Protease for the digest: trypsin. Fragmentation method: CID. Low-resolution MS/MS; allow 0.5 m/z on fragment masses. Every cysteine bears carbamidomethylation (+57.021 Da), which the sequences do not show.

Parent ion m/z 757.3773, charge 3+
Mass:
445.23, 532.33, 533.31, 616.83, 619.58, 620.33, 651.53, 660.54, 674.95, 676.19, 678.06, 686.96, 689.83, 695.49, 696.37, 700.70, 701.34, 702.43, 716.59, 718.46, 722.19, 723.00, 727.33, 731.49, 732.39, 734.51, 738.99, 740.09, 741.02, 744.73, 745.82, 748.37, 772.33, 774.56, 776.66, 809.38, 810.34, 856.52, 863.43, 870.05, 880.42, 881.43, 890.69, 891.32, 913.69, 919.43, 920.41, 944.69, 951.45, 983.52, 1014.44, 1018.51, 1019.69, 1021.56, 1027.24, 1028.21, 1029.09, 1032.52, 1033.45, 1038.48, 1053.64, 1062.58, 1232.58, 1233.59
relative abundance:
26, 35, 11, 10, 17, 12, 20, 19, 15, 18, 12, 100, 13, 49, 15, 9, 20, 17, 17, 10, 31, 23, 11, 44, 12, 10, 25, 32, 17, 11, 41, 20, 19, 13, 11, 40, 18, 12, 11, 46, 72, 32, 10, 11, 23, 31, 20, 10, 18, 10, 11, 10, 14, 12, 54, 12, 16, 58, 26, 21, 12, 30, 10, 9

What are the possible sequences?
{"LTDEEIAFIAESAANYSNLAK": "99%"}

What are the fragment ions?
686.96 (b13-H2O++), 880.42 (y8), 1032.52 (b9), 1027.24 (b19++), 695.49 (y6), 870.05 (b16++), 731.49 (b14++), 809.38 (y7), 532.33 (y5), 881.43 (y8 isotope), 919.43 (b8), 1062.58 (b20++), 445.23 (y4), 1033.45 (b9 isotope), 913.69 (b17++), 1038.48 (y10), 920.41 (b8 isotope), 701.34 (b6), 660.54 (b12++), 772.33 (b7), 951.45 (y9), 810.34 (y7 isotope), 696.37 (y6 isotope), 1053.64 (b20-H2O++), 863.43 (y8-NH3), 533.31 (y5 isotope), 1232.58 (b11), 616.83 (b11++), 1233.59 (b11 isotope)

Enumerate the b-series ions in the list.
b6, b7, b8, b9, b11, b12, b14, b16, b17, b19 and b20.

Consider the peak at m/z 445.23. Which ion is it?
The identity of the m/z 445.23 peak is y4: the last 4 residues (NLAK), charge 1+.

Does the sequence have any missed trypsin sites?
No site was missed.